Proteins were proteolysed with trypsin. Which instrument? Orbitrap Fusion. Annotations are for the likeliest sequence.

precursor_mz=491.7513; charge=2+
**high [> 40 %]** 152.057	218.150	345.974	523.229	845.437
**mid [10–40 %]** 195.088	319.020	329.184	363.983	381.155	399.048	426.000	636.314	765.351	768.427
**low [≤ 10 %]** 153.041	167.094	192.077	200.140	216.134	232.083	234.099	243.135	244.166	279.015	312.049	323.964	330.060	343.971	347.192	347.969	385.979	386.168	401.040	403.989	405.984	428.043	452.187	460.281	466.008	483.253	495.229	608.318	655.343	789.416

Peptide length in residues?
Length: 10 residues.

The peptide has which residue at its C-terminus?
Lysine (K).

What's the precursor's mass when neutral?
981.488 Da = 2 × (m/z − 1.00728).

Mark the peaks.
* 218.150 = y2
* 347.192 = y3
* 460.281 = y4
* 845.437 = y9
* 195.088 = b2
* 381.155 = b4
* 452.187 = b5
* 523.229 = b6
* 636.314 = b7
* 765.351 = b8
* 200.140 = y2-H2O
* 329.184 = y3-H2O
* 234.099 = b3-H2O
* 167.094 = a2
* 495.229 = a6
* 608.318 = a7
* 243.135 = int. LE

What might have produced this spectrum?
HGGEAALEAK - 99%

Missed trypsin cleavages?
No.

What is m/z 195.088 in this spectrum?
m/z 195.088, ion b2, the first 2 residues (HG), charge 1+.

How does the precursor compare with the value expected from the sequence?
Compared with the calculated m/z (491.7513), the error amounts to +0.1 ppm.

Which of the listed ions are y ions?
y2, y3, y4 and y9.